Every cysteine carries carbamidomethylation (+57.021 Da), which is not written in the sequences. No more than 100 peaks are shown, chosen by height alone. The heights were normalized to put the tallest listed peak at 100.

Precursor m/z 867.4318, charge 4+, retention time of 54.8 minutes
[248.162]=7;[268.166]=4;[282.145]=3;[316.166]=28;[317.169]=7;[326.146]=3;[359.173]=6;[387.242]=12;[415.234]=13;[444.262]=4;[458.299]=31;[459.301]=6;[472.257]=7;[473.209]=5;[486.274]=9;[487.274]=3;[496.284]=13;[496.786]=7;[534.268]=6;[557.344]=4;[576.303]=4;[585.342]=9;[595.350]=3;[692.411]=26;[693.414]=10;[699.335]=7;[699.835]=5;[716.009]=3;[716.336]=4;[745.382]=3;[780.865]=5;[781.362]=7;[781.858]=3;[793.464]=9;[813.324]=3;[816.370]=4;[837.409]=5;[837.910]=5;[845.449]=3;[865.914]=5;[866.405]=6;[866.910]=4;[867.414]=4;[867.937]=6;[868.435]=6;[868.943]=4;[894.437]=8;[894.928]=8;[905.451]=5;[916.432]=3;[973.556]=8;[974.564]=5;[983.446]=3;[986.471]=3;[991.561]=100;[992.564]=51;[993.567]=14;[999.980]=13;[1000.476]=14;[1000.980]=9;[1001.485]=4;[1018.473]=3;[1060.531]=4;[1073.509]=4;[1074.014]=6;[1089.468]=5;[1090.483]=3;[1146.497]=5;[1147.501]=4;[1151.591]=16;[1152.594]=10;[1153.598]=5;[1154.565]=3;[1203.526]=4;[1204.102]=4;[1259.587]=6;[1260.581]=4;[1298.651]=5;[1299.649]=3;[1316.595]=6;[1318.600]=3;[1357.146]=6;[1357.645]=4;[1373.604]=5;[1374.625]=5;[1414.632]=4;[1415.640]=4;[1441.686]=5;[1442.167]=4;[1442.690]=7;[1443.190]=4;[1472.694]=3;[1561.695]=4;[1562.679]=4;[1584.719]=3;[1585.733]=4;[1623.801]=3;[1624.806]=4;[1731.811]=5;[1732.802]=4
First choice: VAPAFVGICGTDLHEYLGGPNFCPTTPHPITK
Confidence: 99%
Formula: C157H236N40O45S2
Mass error: +3.8 ppm
What each peak is: 248.162 y2, 268.166 b3, 316.166 int. PAF, 317.169 int. PAF+i, 326.146 int. GGPN, 359.173 int. PNF, 415.234 int. PAFV, 458.299 y4, 459.301 y4+i, 472.257 int. PAFVG, 486.274 b5, 487.274 b5+i, 496.284 y9^2, 496.786 y9^2+i, 534.268 int. PTTPH, 557.344 a6, 576.303 y10^2, 585.342 b6, 595.350 y5, 692.411 y6, 693.414 y6+i, 793.464 y7, 973.556 y9-H2O, 974.564 y9-H2O+i, 991.561 y9, 992.564 y9+i, 993.567 y9+2i, 1151.591 y10, 1152.594 y10+i, 1153.598 y10+2i, 1298.651 y11, 1299.649 y11+i, 1441.686 y26^2, 1623.801 y15, 1624.806 y15+i

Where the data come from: Sample organism: Fusarium graminearum. The sample: extract: stress granule-enriched fraction. Protease for the digest: trypsin. The instrument in this experiment was Q Exactive.